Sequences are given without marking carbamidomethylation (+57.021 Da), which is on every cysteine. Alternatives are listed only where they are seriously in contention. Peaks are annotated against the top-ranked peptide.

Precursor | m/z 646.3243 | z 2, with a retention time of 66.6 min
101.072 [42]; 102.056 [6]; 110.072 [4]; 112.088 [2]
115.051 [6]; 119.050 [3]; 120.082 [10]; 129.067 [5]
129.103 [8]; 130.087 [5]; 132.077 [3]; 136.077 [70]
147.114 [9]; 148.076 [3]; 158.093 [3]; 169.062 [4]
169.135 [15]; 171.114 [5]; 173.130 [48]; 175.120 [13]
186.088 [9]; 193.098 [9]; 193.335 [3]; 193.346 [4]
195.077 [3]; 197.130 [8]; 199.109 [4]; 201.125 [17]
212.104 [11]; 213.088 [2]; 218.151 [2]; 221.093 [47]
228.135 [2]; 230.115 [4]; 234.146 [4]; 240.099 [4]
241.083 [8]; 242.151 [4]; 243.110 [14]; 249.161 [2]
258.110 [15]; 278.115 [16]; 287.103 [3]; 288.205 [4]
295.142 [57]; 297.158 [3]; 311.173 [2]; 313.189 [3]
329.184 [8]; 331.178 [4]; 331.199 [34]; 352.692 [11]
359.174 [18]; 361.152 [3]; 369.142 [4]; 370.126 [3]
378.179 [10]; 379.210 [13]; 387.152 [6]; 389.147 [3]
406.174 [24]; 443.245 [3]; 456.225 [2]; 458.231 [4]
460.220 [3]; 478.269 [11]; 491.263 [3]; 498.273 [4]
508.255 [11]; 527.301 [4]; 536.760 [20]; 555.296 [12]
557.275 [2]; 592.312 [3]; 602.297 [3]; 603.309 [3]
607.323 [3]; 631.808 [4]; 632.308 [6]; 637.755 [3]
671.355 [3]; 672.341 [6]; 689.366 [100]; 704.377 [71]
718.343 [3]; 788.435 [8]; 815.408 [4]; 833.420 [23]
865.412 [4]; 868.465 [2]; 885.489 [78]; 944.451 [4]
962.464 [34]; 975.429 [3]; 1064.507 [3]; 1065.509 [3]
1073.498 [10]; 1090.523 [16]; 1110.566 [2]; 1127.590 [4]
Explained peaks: {"imm(Q)": 101.072, "internal GG": 115.051, "imm(F)": 120.082, "y1-H2O+": 129.103, "y1-NH3+": 130.087, "imm(Y)": 136.077, "y1+": 147.114, "internal GQ-CO": 158.093, "internal PV-CO": 169.135, "internal GQ": 186.088, "a2+": 193.098, "internal PV": 197.130, "internal PN": 212.104, "b2+": 221.093, "y2+": 234.146, "internal GGQ": 243.110, "b3+": 278.115, "internal VPN": 311.173, "y3-H2O+": 313.189, "y3+": 331.199, "internal PNF": 359.174, "a4+": 378.179, "b4-NH3+": 389.147, "b4+": 406.174, "y8++": 443.245, "internal PNFP": 456.225, "y4+": 478.269, "y9-H2O++": 498.273, "y11-H2O++": 555.296, "y5+": 592.312, "b6+": 602.297, "y6-H2O+": 671.355, "y6-NH3+": 672.341, "y6+": 689.366, "y7+": 788.435, "y8-NH3+": 868.465, "y8+": 885.489, "y11-NH3+": 1110.566, "y11+": 1127.590}
Suggested sequence: YGGQPVPNFPSK with an M+1 precursor
ID confidence: 85%
Modified residues: none
Elemental formula: C60H87N15O17
Bond coverage: 11 of 11
Order not fixed by the main ion series: none

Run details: Sample species: Homo sapiens. Conditions of this sample: material: saliva; clinical group: healthy. Protein digestion was performed with trypsin. The peptide ions were fragmented by HCD.